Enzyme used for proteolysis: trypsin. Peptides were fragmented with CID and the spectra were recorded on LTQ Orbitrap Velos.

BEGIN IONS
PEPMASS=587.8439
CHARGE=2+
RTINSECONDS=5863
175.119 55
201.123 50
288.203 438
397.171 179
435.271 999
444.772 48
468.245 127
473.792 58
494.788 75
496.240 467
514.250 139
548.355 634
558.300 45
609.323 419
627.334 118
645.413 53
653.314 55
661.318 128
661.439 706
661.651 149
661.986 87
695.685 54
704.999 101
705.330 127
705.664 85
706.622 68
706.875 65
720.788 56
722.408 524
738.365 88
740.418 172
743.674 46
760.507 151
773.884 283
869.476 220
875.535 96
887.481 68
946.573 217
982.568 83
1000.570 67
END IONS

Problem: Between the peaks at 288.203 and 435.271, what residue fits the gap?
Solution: Between the peaks lies a gap of 147.068, matching phenylalanine (F), for which the residue mass is 147.068.

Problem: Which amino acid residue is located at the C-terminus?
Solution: Arginine, i.e. R.

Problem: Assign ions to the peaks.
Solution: 175.119: y1, 201.123: a2, 288.203: y2, 397.171: b4-H2O, 435.271: y3, 473.792: y8++, 496.240: b5-H2O, 514.250: b5, 548.355: y4, 609.323: b6-H2O, 627.334: b6, 661.439: y5, 722.408: b7-H2O, 740.418: b7, 760.507: y6, 869.476: b8-H2O, 875.535: y7, 887.481: b8, 946.573: y8, 982.568: b9-H2O, 1000.570: b9

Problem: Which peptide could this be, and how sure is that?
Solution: {"EVADVLLFLR": "99%"}

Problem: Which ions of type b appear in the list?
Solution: b5, b6, b7, b8 and b9.

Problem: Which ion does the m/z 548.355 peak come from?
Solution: The annotation at m/z 548.355 is y4, which stands for the last 4 residues (LFLR), charge 1+.